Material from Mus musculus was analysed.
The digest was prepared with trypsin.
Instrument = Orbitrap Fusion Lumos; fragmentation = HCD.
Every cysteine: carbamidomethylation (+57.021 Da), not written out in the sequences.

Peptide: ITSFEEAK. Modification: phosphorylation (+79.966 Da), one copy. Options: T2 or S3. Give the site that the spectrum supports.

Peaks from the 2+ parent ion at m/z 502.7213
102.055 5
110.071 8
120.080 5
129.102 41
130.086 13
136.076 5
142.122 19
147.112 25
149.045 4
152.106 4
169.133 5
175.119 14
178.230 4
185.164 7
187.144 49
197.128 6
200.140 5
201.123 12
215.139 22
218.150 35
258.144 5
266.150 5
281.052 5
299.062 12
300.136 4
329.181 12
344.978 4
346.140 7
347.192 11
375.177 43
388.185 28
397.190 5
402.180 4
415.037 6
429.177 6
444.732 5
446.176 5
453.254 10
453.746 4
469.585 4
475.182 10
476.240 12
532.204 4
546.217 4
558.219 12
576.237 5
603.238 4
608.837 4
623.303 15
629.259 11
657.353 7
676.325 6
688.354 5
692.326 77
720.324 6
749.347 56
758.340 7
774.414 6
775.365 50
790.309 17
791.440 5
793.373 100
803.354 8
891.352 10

Result: site S3, ITS[Phospho]FEEAK. Fits S3, not T2: b2 at 215.139 and y6 at 790.309.

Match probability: 99%
Peak assignments:
| m/z | ion |
|---|---|
| 147.112 | y1 |
| 218.150 | y2 |
| 347.192 | y3 |
| 476.240 | y4 |
| 623.303 | y5 |
| 790.309 | y6 |
| 891.352 | y7 |
| 446.176 | y7++ |
| 215.139 | b2 |
| 129.102 | y1-H2O |
| 130.086 | y1-NH3 |
| 200.140 | y2-H2O |
| 201.123 | y2-NH3 |
| 329.181 | y3-H2O |
| 692.326 | y6-H3PO4 |
| 793.373 | y7-H3PO4 |
| 397.190 | y7-H3PO4++ |
| 197.128 | b2-H2O |
| 187.144 | a2 |
| 102.055 | imm E |
| 120.080 | imm F |